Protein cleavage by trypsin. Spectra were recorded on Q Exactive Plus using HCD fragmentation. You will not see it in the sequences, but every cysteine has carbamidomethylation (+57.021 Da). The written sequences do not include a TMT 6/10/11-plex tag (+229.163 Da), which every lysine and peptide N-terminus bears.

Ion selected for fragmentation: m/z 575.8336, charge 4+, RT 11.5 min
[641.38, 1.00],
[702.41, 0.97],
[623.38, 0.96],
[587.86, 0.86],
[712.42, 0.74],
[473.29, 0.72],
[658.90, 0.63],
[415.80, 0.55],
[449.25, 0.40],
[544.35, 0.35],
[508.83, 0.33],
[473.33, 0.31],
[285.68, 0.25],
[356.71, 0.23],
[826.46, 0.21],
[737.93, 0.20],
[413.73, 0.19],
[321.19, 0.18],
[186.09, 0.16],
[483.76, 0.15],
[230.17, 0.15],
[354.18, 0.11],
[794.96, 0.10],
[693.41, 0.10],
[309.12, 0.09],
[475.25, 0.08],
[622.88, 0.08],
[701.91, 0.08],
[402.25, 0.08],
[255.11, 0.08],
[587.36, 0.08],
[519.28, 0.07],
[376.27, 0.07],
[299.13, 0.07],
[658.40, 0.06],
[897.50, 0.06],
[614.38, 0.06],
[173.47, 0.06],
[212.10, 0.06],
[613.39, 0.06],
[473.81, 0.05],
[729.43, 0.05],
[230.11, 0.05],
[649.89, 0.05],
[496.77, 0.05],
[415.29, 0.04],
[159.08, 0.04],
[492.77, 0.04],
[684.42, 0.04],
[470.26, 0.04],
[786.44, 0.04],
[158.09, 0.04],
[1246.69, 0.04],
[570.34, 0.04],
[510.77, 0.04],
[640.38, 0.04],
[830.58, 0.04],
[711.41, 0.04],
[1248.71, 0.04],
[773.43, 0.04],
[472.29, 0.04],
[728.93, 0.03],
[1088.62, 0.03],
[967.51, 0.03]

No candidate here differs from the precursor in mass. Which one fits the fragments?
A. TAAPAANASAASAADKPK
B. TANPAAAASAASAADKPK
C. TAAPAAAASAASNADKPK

Choice A, TAAPAANASAASAADKPK. Totals of matched b and y ions: 19 for A, 14 for B and 11 for C.

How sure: 99%
Peak assignments: b5 at 641.38, y10++ at 702.41, y8++ at 623.38, y7++ at 587.86, b6 at 712.42, b3 at 473.29, y9++ at 658.90, y3++ at 415.80, y6++ at 544.35, y5++ at 508.83, y2 at 473.33, b7 at 826.46, y11++ at 737.93, internal AN at 186.09, tag ion at 230.17, internal PAAN at 354.18, y12++ at 794.96, y10-H2O++ at 693.41, b2 at 402.25, y1 at 376.27, b8 at 897.50, y8-H2O++ at 614.38, internal ASA-H2O at 212.10, a5 at 613.39, y11-H2O++ 13C at 729.43, internal ASA at 230.11, y9-H2O++ at 649.89, internal AS at 159.08, a6 at 684.42, y12-NH3++ at 786.44, internal AN-CO at 158.09, b4 at 570.34, y3 at 830.58, y11-H2O++ at 728.93, b9-NH3 at 967.51